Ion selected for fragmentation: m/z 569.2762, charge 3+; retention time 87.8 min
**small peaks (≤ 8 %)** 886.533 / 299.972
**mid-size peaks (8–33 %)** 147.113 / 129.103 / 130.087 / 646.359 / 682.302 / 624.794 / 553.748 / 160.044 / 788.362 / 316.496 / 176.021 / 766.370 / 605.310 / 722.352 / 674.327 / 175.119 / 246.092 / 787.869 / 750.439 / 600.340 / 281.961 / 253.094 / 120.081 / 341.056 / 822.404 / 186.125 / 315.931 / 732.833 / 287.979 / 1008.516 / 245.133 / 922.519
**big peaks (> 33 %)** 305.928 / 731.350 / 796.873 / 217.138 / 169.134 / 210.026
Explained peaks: y_1-H2O (129.10), y_1-NH3 (130.09), y_1 (147.11), a_2 (217.14), b_2 (245.13), y_6 (600.34), y_12^2 (624.79), y_13^2 (674.33), y_14-H2O^2 (722.35), y_14^2 (731.35), y_15-H2O^2 (787.87), y_15-NH3^2 (788.36), y_15^2 (796.87)
Proposed peptide: IMNVIGEPVDEAGPVK and a calcium ion in place of two protons (+37.947 Da), position not fixed by the fragments (confidence 40%)
Observed mass: 1704.807 Da

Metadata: Peptides were produced with trypsin as the protease. The mass spectrometer used for acquisition was Q Exactive.